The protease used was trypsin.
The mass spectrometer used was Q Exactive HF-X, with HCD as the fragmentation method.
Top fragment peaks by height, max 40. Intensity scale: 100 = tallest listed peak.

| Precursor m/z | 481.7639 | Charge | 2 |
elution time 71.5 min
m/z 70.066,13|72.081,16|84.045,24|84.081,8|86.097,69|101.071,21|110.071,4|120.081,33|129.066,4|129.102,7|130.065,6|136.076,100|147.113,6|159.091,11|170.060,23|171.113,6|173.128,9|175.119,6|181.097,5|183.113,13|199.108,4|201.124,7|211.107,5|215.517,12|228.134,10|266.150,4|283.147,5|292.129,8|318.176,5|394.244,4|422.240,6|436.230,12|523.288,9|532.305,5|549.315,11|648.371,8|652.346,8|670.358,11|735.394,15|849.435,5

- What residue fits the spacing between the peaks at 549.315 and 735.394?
  A residue mass of 186.079, that of tryptophan (W), matches the observed gap of 186.079.

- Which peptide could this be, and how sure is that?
    LNWINFR, probability 99%

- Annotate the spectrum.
  86.097 is immonium L/I | 120.081 is immonium F | 159.091 is immonium W | 175.119 is y1 | 211.107 is b2-NH3 | 228.134 is b2 | 436.230 is y3 | 549.315 is y4 | 735.394 is y5 | 849.435 is y6

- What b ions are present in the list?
  b2.

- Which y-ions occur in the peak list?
  y1, y3, y4, y5 and y6.

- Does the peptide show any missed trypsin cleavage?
  No site was missed.